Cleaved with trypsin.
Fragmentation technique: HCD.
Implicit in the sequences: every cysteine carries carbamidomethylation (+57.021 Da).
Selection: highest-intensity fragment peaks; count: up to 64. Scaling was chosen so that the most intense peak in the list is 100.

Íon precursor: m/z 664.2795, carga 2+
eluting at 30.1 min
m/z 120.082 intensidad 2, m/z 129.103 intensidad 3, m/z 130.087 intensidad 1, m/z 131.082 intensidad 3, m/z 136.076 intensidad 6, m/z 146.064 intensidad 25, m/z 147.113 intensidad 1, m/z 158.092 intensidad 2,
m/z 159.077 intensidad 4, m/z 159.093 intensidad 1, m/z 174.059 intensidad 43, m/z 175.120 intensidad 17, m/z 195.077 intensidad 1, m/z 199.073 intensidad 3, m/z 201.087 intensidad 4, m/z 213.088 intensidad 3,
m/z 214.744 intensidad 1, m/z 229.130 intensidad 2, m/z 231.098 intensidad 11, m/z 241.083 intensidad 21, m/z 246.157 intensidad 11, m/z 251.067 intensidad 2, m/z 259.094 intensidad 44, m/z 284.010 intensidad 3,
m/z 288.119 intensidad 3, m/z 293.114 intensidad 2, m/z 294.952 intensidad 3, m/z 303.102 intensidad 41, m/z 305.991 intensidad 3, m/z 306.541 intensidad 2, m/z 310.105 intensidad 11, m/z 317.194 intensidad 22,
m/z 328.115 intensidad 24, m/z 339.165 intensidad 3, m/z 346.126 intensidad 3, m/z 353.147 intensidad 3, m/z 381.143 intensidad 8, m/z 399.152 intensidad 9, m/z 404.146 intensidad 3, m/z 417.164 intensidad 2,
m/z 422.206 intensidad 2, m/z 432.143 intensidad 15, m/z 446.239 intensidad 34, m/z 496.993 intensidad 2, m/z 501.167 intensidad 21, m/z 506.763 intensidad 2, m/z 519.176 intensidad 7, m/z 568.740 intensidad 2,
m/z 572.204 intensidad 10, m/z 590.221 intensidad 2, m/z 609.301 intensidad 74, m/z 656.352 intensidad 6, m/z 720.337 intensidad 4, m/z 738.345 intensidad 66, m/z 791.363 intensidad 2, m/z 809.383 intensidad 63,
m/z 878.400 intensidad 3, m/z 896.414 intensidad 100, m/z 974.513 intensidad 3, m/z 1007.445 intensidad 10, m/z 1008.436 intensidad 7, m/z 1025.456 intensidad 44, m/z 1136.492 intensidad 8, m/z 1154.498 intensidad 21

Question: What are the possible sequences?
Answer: [Acetyl]-MEESAEYEAAR
Est. probability: 99%

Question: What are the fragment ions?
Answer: [(175.120, "y1 +R"), (246.157, "y2 +A"), (317.194, "y3 +A"), (446.239, "y4 +E"), (609.301, "y5 +Y"), (738.345, "y6 +E"), (809.383, "y7 +A"), (896.414, "y8 +S"), (1025.456, "y9 +E"), (1154.498, "y10 +E"), (174.059, "b1 +[Acetyl]-M"), (303.102, "b2 +E"), (432.143, "b3 +E"), (519.176, "b4 +S"), (158.092, "y1-NH3"), (229.130, "y2-NH3"), (720.337, "y6-H2O"), (791.363, "y7-H2O"), (878.400, "y8-H2O"), (1007.445, "y9-H2O"), (1008.436, "y9-NH3"), (1136.492, "y10-H2O"), (501.167, "b4-H2O"), (572.204, "b5-H2O"), (146.064, "a1"), (404.146, "a3"), (131.082, "int. SA-CO"), (159.077, "int. SA"), (201.087, "int. AE"), (231.098, "int. EE-CO"), (241.083, "int. EE-H2O"), (259.094, "int. EE"), (288.119, "int. ESA"), (293.114, "int. EY"), (328.115, "int. EES-H2O"), (346.126, "int. EES"), (417.164, "int. EESA"), (136.076, "immonium Y")]